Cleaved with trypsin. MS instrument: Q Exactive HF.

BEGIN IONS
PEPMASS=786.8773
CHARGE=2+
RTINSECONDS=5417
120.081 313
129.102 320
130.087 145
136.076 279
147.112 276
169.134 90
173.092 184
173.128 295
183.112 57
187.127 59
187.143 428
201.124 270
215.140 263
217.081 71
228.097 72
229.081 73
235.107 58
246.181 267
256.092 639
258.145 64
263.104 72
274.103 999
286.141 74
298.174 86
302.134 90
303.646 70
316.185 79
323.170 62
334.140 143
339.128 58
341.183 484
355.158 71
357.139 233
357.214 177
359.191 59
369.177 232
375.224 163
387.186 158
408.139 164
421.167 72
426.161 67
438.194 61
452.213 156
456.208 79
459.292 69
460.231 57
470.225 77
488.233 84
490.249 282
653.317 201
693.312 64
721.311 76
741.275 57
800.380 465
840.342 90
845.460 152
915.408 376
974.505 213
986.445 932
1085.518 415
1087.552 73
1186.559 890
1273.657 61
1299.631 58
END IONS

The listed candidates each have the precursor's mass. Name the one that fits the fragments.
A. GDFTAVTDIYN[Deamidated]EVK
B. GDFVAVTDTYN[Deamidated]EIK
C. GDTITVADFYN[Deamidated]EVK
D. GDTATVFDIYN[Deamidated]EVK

Candidate C: GDTITVADFYN[Deamidated]EVK. Matched ions (b and y): 6 for A, 1 for B, 13 for C and 7 for D.

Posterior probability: 0.99
Fragment ions: 120.081 is F immonium, 129.102 is y1-18, 130.087 is y1-17, 136.076 is Y immonium, 147.112 is y1, 173.128 is TV-28 internal, 183.112 is TV-18 internal, 187.143 is TI-28 internal, 201.124 is TV internal, 215.140 is TI internal, 217.081 is DT internal, 235.107 is DF-28 internal, 246.181 is y2, 256.092 is b3-18, 263.104 is DF internal, 274.103 is b3, 286.141 is VAD internal, 298.174 is TIT-18 internal, 316.185 is TIT internal, 334.140 is ADF internal, 357.214 is y3-18, 359.191 is a4, 369.177 is b4-18, 375.224 is y3, 387.186 is b4, 408.139 is YN[Deamidated]E internal, 470.225 is b5-18, 488.233 is b5, 490.249 is y4, 653.317 is y5, 800.380 is y6, 915.408 is y7, 986.445 is y8, 1085.518 is y9, 1186.559 is y10